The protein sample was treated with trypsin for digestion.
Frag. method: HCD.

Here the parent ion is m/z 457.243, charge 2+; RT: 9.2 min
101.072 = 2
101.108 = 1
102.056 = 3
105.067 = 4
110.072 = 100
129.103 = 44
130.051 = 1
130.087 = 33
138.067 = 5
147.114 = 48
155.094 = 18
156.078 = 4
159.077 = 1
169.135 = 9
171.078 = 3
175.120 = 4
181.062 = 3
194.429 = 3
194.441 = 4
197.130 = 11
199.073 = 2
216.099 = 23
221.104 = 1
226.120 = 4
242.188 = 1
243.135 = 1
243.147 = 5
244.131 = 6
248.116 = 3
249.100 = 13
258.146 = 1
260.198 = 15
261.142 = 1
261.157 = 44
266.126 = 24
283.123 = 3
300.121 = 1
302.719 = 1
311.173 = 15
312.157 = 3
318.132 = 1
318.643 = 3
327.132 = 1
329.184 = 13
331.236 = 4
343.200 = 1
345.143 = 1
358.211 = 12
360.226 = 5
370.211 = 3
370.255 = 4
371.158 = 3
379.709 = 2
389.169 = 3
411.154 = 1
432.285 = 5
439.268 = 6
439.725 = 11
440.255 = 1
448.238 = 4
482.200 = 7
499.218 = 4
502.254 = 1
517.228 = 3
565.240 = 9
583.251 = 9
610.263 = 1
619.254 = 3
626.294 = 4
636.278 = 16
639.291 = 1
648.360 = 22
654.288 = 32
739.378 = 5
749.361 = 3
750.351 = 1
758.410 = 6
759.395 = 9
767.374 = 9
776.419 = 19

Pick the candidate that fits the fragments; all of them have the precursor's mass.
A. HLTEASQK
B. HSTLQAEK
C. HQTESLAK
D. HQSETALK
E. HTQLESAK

It's D: HQSETALK. In terms of matched b and y ions, the counts are 3 for A, 3 for B, 7 for C, 11 for D and 3 for E.

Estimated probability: 99%
Fragment ions:
  147.114 y1
  260.198 y2
  331.236 y3
  432.285 y4
  648.360 y6
  776.419 y7
  266.126 b2
  482.200 b4
  583.251 b5
  654.288 b6
  767.374 b7
  129.103 y1-H2O
  130.087 y1-NH3
  242.188 y2-H2O
  758.410 y7-H2O
  759.395 y7-NH3
  379.709 y7-H2O^2
  248.116 b2-H2O
  249.100 b2-NH3
  565.240 b5-H2O
  283.123 b5-H2O^2
  636.278 b6-H2O
  318.643 b6-H2O^2
  749.361 b7-H2O
  750.351 b7-NH3
  626.294 a6
  739.378 a7
  448.238 parent-H2O^2
  216.099 int QS
  300.121 int SET-H2O
  318.132 int SET
  327.132 int QSE-H2O
  345.143 int QSE
  389.169 int SETA
  101.072 imm. Q
  101.108 imm. K
  102.056 imm. E
  110.072 imm. H